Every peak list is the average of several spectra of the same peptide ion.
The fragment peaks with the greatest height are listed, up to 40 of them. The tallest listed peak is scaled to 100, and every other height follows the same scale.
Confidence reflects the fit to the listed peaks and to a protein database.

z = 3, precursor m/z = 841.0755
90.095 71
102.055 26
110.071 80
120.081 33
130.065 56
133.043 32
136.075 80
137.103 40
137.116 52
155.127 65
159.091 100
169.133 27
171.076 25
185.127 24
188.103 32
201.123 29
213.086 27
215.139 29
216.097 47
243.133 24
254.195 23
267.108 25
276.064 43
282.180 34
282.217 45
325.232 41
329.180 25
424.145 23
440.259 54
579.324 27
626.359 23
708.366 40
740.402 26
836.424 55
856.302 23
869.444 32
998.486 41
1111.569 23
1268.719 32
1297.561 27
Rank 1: NTLLHEQWC(cam)DLLEENSVDAVK(+8)
Posterior probability: 99%
Mods: carbamidomethylation on C9 and a heavy SILAC label on K21
Formula: C102[13C]6H169N27[15N]2O38S
Intensity explained: 64%
Bond coverage: 15 of 20
Protein match: DNA-directed RNA polymerase subunit beta' (rpoC, P0A8T7)
Location: 861-881
Residues whose order the peaks leave open: N1-T2, L4-H5, W8-D10, S16-V17
Explained peaks: E immonium at 102.06; H immonium at 110.07; C(cam) immonium at 133.04; y1-H2O at 137.12; y1 at 155.13; W immonium at 159.09; a2 at 188.10; internal TL at 215.14; b2 at 216.10; internal LE at 243.13; y2 at 254.20; internal HE at 267.11; internal C(cam)D at 276.06; y3 at 325.23; b3 at 329.18; y4 at 440.26; b5 at 579.32; y6 at 626.36; b6 at 708.37; y7 at 740.40; b7 at 836.42; y8 at 869.44; y9 at 998.49; y10 at 1111.57; b10 at 1297.56

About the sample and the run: Species sampled: Escherichia coli. Which fragmentation method? HCD.